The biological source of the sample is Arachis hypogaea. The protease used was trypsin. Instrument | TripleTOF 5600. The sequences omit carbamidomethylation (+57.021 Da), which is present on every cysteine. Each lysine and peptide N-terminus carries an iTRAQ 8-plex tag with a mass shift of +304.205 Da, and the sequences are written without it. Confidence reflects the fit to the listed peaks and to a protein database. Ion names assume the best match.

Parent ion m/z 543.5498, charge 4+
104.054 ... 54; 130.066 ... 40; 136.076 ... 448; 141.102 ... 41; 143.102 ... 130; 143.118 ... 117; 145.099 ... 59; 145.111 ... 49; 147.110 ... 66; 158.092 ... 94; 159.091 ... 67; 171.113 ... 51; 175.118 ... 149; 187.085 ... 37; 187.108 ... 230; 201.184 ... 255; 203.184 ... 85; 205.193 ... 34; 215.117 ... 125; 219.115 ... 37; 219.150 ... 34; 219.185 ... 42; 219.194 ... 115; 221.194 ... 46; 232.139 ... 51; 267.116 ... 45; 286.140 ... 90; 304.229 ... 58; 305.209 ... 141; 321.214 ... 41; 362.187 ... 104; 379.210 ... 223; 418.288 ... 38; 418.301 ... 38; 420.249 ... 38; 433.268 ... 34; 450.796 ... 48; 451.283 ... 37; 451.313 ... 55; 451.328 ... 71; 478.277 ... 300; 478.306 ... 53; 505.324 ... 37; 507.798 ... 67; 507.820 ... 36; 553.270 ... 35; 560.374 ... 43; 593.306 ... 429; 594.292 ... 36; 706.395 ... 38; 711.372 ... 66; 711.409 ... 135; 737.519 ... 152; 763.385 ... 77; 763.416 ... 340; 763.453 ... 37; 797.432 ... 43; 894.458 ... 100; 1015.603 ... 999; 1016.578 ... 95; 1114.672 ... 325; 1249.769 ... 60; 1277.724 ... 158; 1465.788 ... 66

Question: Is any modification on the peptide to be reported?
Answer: No, nothing to report.

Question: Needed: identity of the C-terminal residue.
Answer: R, arginine.

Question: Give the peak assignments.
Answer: 175.118 y1 +R, 232.139 y2 +G, 379.210 y3 +F, 478.277 y4 +V, 593.306 y5 +D, 706.395 y6 +I, 763.416 y7 +G, 894.458 y8 +M, 737.519 b1 +K, 450.796 b2^2+ +Y, 1015.603 b3 +D, 1114.672 b4 +V, 1277.724 b5 +Y, 1465.788 b7 +MG, 158.092 y1-NH3, 215.117 y2-NH3, 362.187 y3-NH3, 143.118 internal-GI-CO, 171.113 internal-GI, 286.140 internal-GID, 104.054 Imm-M, 136.076 Imm-Y

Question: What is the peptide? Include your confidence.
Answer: KYDVYMGIDVFGR
Match probability: 99%

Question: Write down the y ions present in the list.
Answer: y1, y2, y3, y4, y5, y6, y7 and y8.

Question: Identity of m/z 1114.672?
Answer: The peak at m/z 1114.672 belongs to b4, i.e. the first 4 residues (KYDV), charge 1+.

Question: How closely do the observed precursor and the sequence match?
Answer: With a calculated m/z of 543.5499, the error comes to -0.2 ppm.